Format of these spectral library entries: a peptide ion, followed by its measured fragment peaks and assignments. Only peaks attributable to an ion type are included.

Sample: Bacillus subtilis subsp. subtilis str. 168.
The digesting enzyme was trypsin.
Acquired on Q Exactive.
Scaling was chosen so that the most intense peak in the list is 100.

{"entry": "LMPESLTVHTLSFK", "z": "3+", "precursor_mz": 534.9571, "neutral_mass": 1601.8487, "ions": {"102.056": [4, "imm(E)"], "104.053": [10, "imm(M)"], "110.072": [29, "imm(H)"], "120.081": [100, "imm(F)"], "129.103": [25, "y1-H2O"], "130.087": [17, "y1-NH3"], "147.113": [30, "y1"], "217.137": [83, "a2"], "245.132": [10, "b2"], "294.181": [7, "y2"], "296.123": [6, "internal PES-H2O"], "314.135": [23, "internal PES"], "381.218": [18, "y3"], "453.584": [4, "y12+++"], "494.298": [5, "y4"], "595.342": [12, "y5"], "622.334": [35, "y11-H2O++"], "679.873": [6, "y12++"], "732.406": [21, "y6"], "831.476": [3, "y7"], "932.517": [17, "y8"], "1132.629": [23, "y10"], "1261.665": [3, "y11"]}}
Assignment confidence: 99%

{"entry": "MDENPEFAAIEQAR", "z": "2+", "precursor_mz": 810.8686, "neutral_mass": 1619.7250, "ions": {"102.056": [5, "imm(E)"], "104.053": [14, "imm(M)"], "120.081": [10, "imm(F)"], "175.119": [15, "y1"], "199.108": [6, "internal PE-CO"], "212.103": [5, "internal NP"], "216.098": [8, "internal EN-CO"], "219.080": [9, "a2"], "226.082": [8, "internal EN-H2O"], "227.103": [22, "internal PE"], "244.092": [10, "internal EN"], "245.077": [10, "internal DE"], "246.156": [4, "y2"], "247.074": [26, "b2"], "359.121": [9, "internal DEN"], "374.171": [3, "internal PEF"], "374.216": [8, "y3"], "376.119": [16, "b3"], "490.160": [8, "b4"], "503.260": [14, "y4"], "557.289": [3, "y10-H2O++"], "616.347": [13, "y5"], "687.378": [21, "y6"], "736.343": [4, "y13-H2O++"], "758.416": [36, "y7"], "905.482": [30, "y8"], "1034.535": [9, "y9"], "1114.557": [3, "y10-NH3"], "1131.580": [100, "y10"], "1245.615": [6, "y11"]}}
Assignment confidence: 99%